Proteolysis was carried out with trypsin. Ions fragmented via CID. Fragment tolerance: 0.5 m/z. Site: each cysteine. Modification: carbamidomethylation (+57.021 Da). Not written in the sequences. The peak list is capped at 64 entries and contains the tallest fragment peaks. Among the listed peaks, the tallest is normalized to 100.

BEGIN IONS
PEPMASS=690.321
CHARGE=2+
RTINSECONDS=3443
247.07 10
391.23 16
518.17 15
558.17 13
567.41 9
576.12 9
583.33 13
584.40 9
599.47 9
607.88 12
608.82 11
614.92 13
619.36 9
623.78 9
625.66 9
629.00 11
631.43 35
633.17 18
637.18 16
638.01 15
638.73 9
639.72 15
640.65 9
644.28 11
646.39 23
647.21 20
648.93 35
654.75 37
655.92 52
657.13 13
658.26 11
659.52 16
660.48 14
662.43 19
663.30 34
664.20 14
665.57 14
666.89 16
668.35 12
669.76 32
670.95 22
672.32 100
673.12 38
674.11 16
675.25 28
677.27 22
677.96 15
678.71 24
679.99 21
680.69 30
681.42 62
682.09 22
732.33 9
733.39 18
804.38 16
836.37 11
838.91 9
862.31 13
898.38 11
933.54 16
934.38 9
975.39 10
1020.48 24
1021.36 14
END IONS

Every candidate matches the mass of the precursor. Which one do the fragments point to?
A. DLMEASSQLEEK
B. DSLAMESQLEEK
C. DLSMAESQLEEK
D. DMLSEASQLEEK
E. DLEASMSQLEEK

D. Matching the b and y ions to the spectrum gives 9 for A, 7 for B, 9 for C, 13 for D and 8 for E.

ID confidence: confident
Explained peaks: 518.17 y4, 646.39 y5, 733.39 y6, 804.38 y7, 933.54 y8, 1020.48 y9, 567.41 y10^2, 247.07 b2, 576.12 b5, 862.31 b8, 975.39 b9, 558.17 b5-H2O, 681.42 precursor-H2O^2, 934.38 y8 13C, 1021.36 y9 13C